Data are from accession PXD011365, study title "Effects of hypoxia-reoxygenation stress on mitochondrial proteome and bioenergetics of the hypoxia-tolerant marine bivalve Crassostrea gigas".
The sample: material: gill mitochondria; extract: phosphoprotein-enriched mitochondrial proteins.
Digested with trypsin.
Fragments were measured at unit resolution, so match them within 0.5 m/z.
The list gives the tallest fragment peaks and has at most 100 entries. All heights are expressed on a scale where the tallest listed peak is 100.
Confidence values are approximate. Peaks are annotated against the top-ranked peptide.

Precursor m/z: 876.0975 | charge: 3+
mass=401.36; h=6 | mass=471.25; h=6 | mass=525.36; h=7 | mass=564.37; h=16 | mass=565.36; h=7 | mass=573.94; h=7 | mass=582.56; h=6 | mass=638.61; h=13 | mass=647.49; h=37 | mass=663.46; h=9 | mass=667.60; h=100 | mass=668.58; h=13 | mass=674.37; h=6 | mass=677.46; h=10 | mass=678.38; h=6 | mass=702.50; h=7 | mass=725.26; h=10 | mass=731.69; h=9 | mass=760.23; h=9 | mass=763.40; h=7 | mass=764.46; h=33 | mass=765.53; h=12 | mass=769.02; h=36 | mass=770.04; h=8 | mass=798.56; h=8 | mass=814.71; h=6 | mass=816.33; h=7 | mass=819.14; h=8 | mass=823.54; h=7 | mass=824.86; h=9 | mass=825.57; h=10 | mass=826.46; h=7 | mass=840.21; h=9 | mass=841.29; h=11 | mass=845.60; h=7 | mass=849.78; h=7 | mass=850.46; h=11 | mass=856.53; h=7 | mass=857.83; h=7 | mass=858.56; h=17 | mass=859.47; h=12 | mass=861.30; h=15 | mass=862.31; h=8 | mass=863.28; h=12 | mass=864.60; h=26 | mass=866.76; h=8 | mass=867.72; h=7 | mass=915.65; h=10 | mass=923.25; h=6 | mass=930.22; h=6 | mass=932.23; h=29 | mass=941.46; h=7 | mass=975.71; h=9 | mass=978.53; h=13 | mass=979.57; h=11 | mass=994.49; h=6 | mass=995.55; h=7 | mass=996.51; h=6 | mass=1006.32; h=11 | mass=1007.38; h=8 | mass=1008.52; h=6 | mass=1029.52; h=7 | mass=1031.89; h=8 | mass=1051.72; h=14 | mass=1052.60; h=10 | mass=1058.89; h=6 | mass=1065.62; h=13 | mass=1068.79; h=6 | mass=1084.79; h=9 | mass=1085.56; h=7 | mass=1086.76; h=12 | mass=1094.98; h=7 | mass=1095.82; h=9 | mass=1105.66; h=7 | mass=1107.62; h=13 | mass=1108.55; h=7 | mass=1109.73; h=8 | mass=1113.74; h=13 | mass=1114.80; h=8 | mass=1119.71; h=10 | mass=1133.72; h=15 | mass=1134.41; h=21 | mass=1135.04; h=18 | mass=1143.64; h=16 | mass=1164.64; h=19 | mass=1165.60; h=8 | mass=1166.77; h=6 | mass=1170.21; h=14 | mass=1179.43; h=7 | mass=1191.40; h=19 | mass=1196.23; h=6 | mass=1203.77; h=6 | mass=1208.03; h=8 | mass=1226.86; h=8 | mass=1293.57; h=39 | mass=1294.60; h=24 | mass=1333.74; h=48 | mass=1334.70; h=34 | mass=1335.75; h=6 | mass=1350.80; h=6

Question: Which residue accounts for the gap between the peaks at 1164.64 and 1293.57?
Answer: The separation is 128.93, consistent with glutamate (E) at residue mass 129.04.

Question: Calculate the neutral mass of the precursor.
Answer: 2625.271 Da, where the mass equals 3 times (m/z − 1.00728).

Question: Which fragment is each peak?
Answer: 401.36: y3 +IIR; 564.37: y4 +Y; 677.46: y5 +L; 764.46: y6 +S; 978.53: y8 +DV; 1107.62: y9 +E; 1333.74: y11 +PE; 667.60: y11++; 1051.72: y17++; 1094.98: y18++ +S; 525.36: b5; 850.46: b8 +PLD; 1164.64: b10 +QW; 1293.57: b11 +E; 647.49: b11++; 760.23: b13++ +PE; 932.23: b16++ +EDV; 975.71: b17++ +S; 1031.89: b18++ +L; 1113.74: b19++ +Y; 1170.21: b20++ +I; 1226.86: b21++ +I; 845.60: y7-H2O; 824.86: b14++ or y13++; 565.36: y4 13C; 765.53: y6 13C; 1108.55: y9 13C; 1165.60: b10 13C; 1294.60: b11 13C; 1334.70: y11 13C

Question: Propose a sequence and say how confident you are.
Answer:
* SNHVSPLDQWEPEEDVSLYIIR (secure)

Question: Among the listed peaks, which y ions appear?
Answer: y3, y4, y5, y6, y8, y9, y11, y17 and y18.

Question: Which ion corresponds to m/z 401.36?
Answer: Peak at m/z 401.36, assigned y3: the last 3 residues (IIR), charge 1+.